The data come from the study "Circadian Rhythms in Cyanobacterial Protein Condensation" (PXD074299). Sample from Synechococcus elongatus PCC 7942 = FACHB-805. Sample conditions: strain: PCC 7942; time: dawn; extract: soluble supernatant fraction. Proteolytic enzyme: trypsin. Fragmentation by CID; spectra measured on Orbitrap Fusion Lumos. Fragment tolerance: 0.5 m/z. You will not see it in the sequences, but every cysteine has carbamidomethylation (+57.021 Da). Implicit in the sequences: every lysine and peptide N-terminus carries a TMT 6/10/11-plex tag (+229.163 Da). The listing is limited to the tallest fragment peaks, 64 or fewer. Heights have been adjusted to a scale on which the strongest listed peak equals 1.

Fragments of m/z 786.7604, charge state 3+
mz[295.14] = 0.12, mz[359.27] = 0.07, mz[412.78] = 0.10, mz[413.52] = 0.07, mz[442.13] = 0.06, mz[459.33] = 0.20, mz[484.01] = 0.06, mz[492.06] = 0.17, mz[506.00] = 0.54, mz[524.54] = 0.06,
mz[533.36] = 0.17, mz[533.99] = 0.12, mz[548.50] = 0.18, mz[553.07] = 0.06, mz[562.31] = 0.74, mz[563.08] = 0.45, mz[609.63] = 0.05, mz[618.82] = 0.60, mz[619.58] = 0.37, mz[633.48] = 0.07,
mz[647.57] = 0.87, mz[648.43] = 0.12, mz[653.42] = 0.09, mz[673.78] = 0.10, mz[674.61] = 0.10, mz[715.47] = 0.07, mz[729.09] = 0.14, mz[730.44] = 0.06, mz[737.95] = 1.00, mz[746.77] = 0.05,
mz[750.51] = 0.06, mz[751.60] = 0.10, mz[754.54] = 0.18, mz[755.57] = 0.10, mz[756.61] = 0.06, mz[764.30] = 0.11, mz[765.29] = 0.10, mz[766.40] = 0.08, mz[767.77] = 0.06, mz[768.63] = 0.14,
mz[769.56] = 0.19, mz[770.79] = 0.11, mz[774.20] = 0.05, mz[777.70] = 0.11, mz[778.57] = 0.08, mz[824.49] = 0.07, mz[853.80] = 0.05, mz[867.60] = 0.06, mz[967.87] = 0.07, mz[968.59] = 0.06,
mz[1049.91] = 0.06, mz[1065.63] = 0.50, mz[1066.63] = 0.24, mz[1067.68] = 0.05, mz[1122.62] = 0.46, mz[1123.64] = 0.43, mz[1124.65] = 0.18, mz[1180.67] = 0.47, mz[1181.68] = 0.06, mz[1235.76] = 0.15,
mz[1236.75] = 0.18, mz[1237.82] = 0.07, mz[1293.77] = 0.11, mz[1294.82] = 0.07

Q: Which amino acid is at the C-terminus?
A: R, arginine.

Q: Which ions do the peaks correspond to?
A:
412.78	b6^2
506.00	b7^2
533.36	y9^2 or b3-H2O
618.82	b9^2 or y11^2
647.57	b10^2
653.42	y5
754.54	y6
755.57	y6 isotope
824.49	b6
853.80	b14^2
867.60	y7
967.87	b16^2
968.59	y8
1065.63	y9
1066.63	y9 isotope
1122.62	y10
1235.76	y11
1236.75	b9
1237.82	b9 isotope
1293.77	b10
1294.82	b10 isotope

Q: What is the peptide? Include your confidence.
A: IHAASDWILGPTLTDLYSR
How sure: high

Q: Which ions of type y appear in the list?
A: y5, y6, y7, y8, y9, y10 and y11.

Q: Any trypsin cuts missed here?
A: Zero missed sites.

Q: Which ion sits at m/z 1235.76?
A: Identity of m/z 1235.76: y11 - the last 11 residues (LGPTLTDLYSR), charge 1+.